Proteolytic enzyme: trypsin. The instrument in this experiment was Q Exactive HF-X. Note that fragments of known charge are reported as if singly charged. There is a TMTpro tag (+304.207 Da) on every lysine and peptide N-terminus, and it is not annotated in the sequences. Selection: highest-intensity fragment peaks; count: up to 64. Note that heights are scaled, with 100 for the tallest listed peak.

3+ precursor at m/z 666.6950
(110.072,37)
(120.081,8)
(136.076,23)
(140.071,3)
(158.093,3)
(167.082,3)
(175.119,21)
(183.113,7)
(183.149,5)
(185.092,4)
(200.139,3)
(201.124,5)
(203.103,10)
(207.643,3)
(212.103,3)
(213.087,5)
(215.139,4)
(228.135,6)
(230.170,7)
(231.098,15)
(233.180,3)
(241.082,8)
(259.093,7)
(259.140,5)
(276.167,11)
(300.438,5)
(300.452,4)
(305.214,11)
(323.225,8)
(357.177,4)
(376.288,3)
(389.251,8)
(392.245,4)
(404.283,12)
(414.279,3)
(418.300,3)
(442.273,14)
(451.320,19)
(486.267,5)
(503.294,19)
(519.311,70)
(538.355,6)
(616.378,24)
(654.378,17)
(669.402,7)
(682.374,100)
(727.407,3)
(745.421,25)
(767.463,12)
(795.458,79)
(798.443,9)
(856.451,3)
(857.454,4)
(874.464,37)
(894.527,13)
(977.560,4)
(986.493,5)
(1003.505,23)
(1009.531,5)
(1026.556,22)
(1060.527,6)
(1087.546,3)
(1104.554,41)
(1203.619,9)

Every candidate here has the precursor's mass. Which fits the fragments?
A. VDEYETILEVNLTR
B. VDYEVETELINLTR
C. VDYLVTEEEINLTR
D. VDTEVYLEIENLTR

(C)
Per candidate, the matched b and y ions number 6 for A, 8 for B, 15 for C and 8 for D.

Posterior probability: 0.99
What each peak is: {"Y immonium": 136.08, "y(1)-NH3": 158.09, "y(1)": 175.12, "VT-H2O internal": 183.11, "IN-CO internal": 200.14, "VT internal": 201.12, "TE-CO internal": 203.10, "TE-H2O internal": 213.09, "LT internal": 215.14, "IN internal": 228.14, "TE internal": 231.10, "EE-H2O internal": 241.08, "EE internal": 259.09, "y(2)-NH3": 259.14, "y(2)": 276.17, "intact tag": 305.21, "EIN internal": 357.18, "a(1)": 376.29, "y(3)": 389.25, "b(1)": 404.28, "y(4)-NH3": 486.27, "y(4)": 503.29, "b(2)": 519.31, "y(5)": 616.38, "a(3)": 654.38, "b(3)": 682.37, "y(6)-H2O": 727.41, "y(6)": 745.42, "a(4)": 767.46, "b(4)": 795.46, "y(7)-H2O": 856.45, "y(7)": 874.46, "b(5)": 894.53, "b(6)-H2O": 977.56, "y(8)": 1003.51, "y(9)": 1104.55, "y(10)": 1203.62}